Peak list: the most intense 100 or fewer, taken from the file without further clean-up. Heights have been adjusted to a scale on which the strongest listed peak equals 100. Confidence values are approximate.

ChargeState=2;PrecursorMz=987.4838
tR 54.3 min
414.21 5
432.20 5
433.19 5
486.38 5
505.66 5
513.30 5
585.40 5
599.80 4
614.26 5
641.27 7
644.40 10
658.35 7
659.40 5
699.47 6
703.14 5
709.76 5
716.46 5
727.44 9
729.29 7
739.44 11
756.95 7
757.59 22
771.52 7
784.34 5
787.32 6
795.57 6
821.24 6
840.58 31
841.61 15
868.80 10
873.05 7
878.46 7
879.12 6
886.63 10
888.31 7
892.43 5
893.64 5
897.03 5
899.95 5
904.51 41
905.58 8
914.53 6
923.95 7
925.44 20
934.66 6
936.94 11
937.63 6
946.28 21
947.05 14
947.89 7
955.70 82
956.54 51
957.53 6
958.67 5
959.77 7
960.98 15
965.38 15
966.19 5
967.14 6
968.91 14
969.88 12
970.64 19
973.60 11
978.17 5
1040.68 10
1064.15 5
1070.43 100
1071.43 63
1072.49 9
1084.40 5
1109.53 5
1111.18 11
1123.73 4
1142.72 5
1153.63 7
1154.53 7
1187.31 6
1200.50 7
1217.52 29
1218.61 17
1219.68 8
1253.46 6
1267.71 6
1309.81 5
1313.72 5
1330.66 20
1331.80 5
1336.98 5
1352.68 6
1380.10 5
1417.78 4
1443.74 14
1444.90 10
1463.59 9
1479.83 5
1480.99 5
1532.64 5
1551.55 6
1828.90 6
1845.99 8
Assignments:
y(5) 658.35
y(6) +E 787.32
y(9) +PGE 1070.43
y(10) +M(+15.99) 1217.52
y(11) +L 1330.66
y(12) +L 1443.74
y(15)++ +SDV 873.05
y(16) +T 1845.99
b(4) 432.20
b(6) +VL 644.40
b(7) +L 757.59
b(8) +M(+15.99) 904.51
y(5)-NH3 641.27
y(10)-NH3 1200.50
y(11)-NH3 1313.72
y(16)-NH3 1828.90
b(4)-H2O 414.21
b(5)-H2O 513.30
b(7)-H2O 739.44
b(8)-H2O 886.63
b(10)-H2O 1040.68
y(8) or a(9) 973.60
b(8) M+1 905.58
y(9) M+1 1071.43
y(10) M+1 1218.61
y(11) M+1 1331.80
y(12) M+1 1444.90
Call: KTSDVLLM(+15.99)PGEEFSYNK, almost certain
PTMs: oxidation on M8
Elemental formula: C87H136N20O30S
Monoisotopic mass: 1972.9452 Da
Mass error: +4.0 ppm
Matched intensity: 40%
Cleavages seen: 9 of 16
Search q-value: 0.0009

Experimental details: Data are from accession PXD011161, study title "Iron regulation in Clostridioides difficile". Sample origin: Clostridioides difficile 050-P50-2011. The sample: material: cells (cytoplasmic proteome); genotype: wild type; treatment: low iron; dose: 0.2 µM iron; time: exponential growth phase; medium: Clostridium difficile minimal medium (CDMM). Digestion enzyme: trypsin. These are CID spectra acquired on LTQ Orbitrap Elite. Fragments were measured at unit resolution, so match them within 0.5 m/z.